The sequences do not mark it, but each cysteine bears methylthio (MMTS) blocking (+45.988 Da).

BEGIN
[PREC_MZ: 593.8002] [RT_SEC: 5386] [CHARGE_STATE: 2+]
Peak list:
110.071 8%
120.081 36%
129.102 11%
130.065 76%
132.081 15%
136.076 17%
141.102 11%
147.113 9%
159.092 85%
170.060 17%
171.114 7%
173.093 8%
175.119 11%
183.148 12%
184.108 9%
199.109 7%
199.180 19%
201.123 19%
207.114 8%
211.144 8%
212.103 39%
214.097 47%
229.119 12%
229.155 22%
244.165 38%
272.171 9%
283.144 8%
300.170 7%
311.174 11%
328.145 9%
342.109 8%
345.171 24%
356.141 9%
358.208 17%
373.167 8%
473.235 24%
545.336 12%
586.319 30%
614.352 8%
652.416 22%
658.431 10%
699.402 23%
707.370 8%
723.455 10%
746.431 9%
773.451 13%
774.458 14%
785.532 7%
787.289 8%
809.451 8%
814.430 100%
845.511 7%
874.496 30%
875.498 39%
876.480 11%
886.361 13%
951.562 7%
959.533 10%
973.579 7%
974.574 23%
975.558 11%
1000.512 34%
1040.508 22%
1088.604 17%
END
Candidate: WWDIIDNPK
Probability: 0.99
Share of listed intensity explained: 34% | Cleavages seen: 8 of 8 | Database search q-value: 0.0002 | Protein: Alpha-mannosidase 2 (Man2a1, P28494) | Protein positions: 221-229 | Measured neutral mass: 1185.586 Da | Order not shown by the fragments: none
Ion assignments: 147.113 is y1, 244.165 is y2, 358.208 is y3, 473.235 is y4, 586.319 is y5, 699.402 is y6, 814.430 is y7, 1000.512 is y8, 373.167 is b2, 129.102 is y1-H2O, 345.171 is a2, 159.092 is imm W

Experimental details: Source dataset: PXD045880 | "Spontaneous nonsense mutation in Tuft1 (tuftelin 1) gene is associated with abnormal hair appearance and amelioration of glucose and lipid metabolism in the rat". Source organism: Rattus norvegicus. The peptides result from digestion with trypsin. MS2 spectra: HCD, acquired on Orbitrap Exploris 480.